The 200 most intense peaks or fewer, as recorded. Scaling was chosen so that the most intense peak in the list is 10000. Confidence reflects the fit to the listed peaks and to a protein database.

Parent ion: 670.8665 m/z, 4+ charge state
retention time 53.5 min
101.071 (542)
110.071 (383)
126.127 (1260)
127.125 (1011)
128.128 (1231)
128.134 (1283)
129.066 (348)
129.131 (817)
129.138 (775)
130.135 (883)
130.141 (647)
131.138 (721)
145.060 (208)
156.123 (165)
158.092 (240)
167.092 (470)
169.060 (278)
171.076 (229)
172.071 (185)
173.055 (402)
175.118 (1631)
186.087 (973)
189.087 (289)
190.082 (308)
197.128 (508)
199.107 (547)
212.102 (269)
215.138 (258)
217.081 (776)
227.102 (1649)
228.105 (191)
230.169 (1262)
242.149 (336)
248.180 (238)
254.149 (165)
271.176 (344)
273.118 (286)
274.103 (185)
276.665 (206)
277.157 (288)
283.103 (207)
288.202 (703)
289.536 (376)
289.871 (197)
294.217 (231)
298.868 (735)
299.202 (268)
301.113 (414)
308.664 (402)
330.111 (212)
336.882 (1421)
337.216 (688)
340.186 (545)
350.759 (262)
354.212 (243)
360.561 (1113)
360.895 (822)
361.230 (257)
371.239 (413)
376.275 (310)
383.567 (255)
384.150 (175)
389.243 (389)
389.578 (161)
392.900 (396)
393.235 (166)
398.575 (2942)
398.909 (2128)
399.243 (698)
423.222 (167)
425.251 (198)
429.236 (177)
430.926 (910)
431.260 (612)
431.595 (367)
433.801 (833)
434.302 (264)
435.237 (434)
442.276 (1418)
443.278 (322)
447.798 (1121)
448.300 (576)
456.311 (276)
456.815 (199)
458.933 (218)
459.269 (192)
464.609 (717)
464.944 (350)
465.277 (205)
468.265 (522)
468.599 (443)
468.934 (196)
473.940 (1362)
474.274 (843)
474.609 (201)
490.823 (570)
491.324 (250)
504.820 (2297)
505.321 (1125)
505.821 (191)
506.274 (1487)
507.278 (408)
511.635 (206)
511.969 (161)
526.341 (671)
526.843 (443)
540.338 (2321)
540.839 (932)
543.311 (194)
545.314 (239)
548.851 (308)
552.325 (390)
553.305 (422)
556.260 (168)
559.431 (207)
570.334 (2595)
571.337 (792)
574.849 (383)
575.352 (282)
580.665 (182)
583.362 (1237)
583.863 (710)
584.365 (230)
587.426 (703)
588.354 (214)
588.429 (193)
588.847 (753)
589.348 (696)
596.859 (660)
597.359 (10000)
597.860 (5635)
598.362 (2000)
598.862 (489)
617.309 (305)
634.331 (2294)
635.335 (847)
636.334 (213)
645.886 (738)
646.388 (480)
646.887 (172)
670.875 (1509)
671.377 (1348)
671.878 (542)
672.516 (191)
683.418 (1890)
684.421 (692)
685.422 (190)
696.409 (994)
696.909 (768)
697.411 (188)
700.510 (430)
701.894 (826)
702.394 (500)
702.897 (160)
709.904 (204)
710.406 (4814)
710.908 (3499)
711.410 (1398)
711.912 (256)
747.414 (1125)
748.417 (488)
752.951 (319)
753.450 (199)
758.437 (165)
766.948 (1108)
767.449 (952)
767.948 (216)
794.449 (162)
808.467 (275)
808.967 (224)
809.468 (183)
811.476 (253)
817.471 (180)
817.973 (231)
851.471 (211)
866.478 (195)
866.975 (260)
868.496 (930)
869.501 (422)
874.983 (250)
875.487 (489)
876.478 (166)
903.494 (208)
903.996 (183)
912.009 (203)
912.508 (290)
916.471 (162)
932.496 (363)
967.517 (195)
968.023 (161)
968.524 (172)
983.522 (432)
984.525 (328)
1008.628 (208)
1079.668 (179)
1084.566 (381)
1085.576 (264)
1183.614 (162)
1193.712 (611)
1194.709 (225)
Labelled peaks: 175.118 y1 +R, 288.202 y2 +L, 435.237 y3 +M(+15.99), 506.274 y4 +A, 634.331 y5 +Q, 747.414 y6 +I, 932.496 y8 +GQ, 587.426 b1 +(+229.16)-K(+229.16), 294.217 b1^2, 700.510 b2 +I, 350.759 b2^2, 447.798 b3^2 +H(+57.02), 298.868 b3^3, 1008.628 b4 +N, 504.820 b4^2, 336.882 b4^3, 1079.668 b5 +A, 540.338 b5^2, 360.561 b5^3, 1193.712 b6 +N, 597.359 b6^2, 398.575 b6^3, 645.886 b7^2 +P, 430.926 b7^3, 710.406 b8^2 +E, 473.940 b8^3, 766.948 b9^2 +L, 511.635 b9^3, 817.471 b10^2 +T, 545.314 b10^3, 874.983 b11^2 +D, 903.494 b12^2 +G, 967.517 b13^2 +Q, 158.092 y1-NH3, 271.176 y2-NH3, 371.239 y3-CH4SO, 442.276 y4-CH4SO, 570.334 y5-CH4SO, 617.309 y5-NH3, 683.418 y6-CH4SO, 811.476 y7-CH4SO, 868.496 y8-CH4SO, 983.522 y9-CH4SO, 1084.566 y10-CH4SO, 588.354 b6-H2O^2, 588.847 b6-NH3^2, 701.894 b8-NH3^2, 758.437 b9-NH3^2, 808.467 b10-H2O^2, 866.478 b11-NH3^2, 559.431 a1, 672.516 a2, 145.060 int. DG-CO, 173.055 int. DG, 186.087 int. NA, 189.087 int. TD-CO, 197.128 int. LT-H2O, 199.107 int. PE-CO, 212.102 int. NP, 215.138 int. LT, 217.081 int. TD, 227.102 int. PE, 242.149 int. QI, 274.103 int. TDG, 301.113 int. DGQ, 340.186 int. PEL, 556.260 int. PELTD, 101.071 imm(Q), 110.071 imm(H), 230.169 intact tag, 126.127 reporter, 127.125 reporter, 128.128 reporter, 128.134 reporter, 129.131 reporter, 129.138 reporter, 130.135 reporter, 130.141 reporter, 131.138 reporter, 228.105 int. PE M+1, 299.202 b3^3 M+1, 337.216 b4^3 M+1, 360.895 b5^3 M+1, 361.230 b5^3 M+2, 398.909 b6^3 M+1, 399.243 b6^3 M+2, 431.260 b7^3 M+1, 431.595 b7^3 M+2, 443.278 y4-CH4SO M+1, 448.300 b3^2 M+1, 474.274 b8^3 M+1, 474.609 b8^3 M+2, 505.321 b4^2 M+1, 505.821 b4^2 M+2, 507.278 y4 M+1, 511.969 b9^3 M+1, 540.839 b5^2 M+1, 571.337 y5-CH4SO M+1, 588.429 b1 M+1, 589.348 b6-NH3^2 M+1, 597.860 b6^2 M+1, 598.362 b6^2 M+2, 598.862 b6^2 M+3, 635.335 y5 M+1, 636.334 y5 M+2, 646.388 b7^2 M+1, 646.887 b7^2 M+2, 684.421 y6-CH4SO M+1, 685.422 y6-CH4SO M+2, 702.394 b8-NH3^2 M+1, 702.897 b8-NH3^2 M+2, 710.908 b8^2 M+1, 711.410 b8^2 M+2, 711.912 b8^2 M+3, 748.417 y6 M+1, 767.449 b9^2 M+1, 767.948 b9^2 M+2, 808.967 b10-H2O^2 M+1, 809.468 b10-H2O^2 M+2, 817.973 b10^2 M+1, 866.975 b11-NH3^2 M+1, 869.501 y8-CH4SO M+1, 875.487 b11^2 M+1, 903.996 b12^2 M+1, 968.023 b13^2 M+1, 968.524 b13^2 M+2, 984.525 y9-CH4SO M+1, 1085.576 y10-CH4SO M+1, 1194.709 b6 M+1
Candidate sequences:
1. (+229.16)-K(+229.16)IH(+57.02)NANPELTDGQIQAM(+15.99)LR, 90%
Modified residues: a TMT 6/10/11-plex tag on the N-terminus, a TMT 6/10/11-plex tag on K1, carbamidomethylation on H3 and oxidation on M17 | Elemental formula: C109[13C]8H196N32[15N]2O35S | Calculated monoisotopic mass: 2679.4532 Da | Precursor mass error: -6.1 ppm | Bonds covered: 18 of 18 | Source protein: Acetyl-CoA carboxylase 1 (Acaca, Q5SWU9) | Residues: 2230-2248 | Measured neutral mass: 2679.437 Da | Residues whose order the peaks leave open: none

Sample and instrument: Sample from Mus musculus. For digestion, trypsin was used. How were the spectra acquired? On Q Exactive Plus, using HCD.